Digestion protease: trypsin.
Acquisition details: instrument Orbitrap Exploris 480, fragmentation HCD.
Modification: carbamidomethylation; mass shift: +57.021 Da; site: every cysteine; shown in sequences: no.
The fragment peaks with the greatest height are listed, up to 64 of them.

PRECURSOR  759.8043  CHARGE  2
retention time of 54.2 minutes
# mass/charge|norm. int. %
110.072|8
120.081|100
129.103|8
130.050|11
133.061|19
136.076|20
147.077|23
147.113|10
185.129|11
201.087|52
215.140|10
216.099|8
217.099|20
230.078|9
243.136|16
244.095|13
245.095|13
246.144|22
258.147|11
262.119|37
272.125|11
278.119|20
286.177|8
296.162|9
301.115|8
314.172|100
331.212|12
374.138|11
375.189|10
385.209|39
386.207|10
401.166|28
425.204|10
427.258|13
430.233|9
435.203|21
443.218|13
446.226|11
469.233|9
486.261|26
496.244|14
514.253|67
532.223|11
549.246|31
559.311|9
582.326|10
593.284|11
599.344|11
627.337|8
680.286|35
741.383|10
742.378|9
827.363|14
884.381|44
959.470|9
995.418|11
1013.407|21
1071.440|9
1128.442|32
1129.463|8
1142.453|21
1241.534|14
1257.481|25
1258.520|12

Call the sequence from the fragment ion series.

The neutral mass of the precursor (m/z 759.8043, 2+) is 1517.594 Da.

We read the y series from the C-terminus, starting from water plus a proton (19.018):
y1 147.113: +128.095 = K
y3 435.203: +288.090 = a gap, perhaps C(+57.02) + Q
y4 549.246: +114.043 = N
y5 680.286: +131.040 = M
y6 827.363: +147.077 = F
y7 884.381: +57.018 = G
y8 1013.407: +129.026 = E
y9 1128.442: +115.035 = D
y10 1257.481: +129.039 = E
Spacing between the final y ion and MH+: 261.12 = a gap, perhaps F + N

From these steps alone: [261.12 Da]EDEGFMN[288.090 Da]K.

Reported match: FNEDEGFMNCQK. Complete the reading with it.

Gap 261.12 -> FN (261.111)
Gap 288.090 -> C[Carbamidomethyl]Q (288.089)
The whole peptide comes to 1517.592 Da, against 1517.594 measured.

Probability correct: 99%
Interpreted peaks: imm F = 120.08 | y1-H2O+ = 129.10 | y1+ = 147.11 | b2-NH3+ = 245.10 | y2-NH3+ = 258.15 | b2+ = 262.12 | b3-NH3+ = 374.14 | y3+ = 435.20 | y4-NH3+ = 532.22 | y4+ = 549.25 | y5+ = 680.29 | y6+ = 827.36 | y7+ = 884.38 | y8-H2O+ = 995.42 | y8+ = 1013.41 | y9+ = 1128.44 | y10+ = 1257.48